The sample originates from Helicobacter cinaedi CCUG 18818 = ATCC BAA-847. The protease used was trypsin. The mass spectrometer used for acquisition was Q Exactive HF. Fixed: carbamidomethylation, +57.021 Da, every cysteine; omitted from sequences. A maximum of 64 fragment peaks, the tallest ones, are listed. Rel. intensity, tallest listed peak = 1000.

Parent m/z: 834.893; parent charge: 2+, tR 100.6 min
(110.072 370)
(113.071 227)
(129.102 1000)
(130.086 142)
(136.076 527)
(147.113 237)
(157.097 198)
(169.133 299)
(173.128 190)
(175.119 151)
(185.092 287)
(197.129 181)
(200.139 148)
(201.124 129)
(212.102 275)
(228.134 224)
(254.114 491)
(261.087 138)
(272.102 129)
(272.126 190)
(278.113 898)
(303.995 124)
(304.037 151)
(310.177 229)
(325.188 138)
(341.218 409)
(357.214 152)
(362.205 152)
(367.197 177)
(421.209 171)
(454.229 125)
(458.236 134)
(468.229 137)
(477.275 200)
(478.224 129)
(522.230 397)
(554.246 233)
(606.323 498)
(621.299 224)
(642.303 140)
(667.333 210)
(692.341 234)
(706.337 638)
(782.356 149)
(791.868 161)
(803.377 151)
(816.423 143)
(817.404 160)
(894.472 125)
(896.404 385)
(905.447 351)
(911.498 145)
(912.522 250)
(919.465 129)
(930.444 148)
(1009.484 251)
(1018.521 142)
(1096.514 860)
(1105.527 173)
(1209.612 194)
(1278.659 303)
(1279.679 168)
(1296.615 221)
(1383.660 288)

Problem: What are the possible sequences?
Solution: GMPSSISINDLDEYK
Probability: 99%

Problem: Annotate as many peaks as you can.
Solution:
| m/z | ion |
|---|---|
| 147.113 | y1 |
| 310.177 | y2 |
| 554.246 | y4 |
| 667.333 | y5 |
| 782.356 | y6 |
| 896.404 | y7 |
| 1009.484 | y8 |
| 1096.514 | y9 |
| 1209.612 | y10 |
| 1296.615 | y11 |
| 1383.660 | y12 |
| 692.341 | y12^2 |
| 129.102 | y1-18 |
| 130.086 | y1-17 |
| 421.209 | y3-18 |
| 642.303 | b7-18 |
| 254.114 | int PSS-18 |
| 272.126 | int PSS |
| 136.076 | Y immonium |

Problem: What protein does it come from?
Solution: Periplasmic protein (HCBAA847_0689, A0AAI8MN16), residues 87 to 101.

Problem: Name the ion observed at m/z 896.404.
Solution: The ion y7 accounts for m/z 896.404: the last 7 residues (NDLDEYK), charge 1+.

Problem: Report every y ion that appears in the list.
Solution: y1, y2, y4, y5, y6, y7, y8, y9, y10, y11 and y12.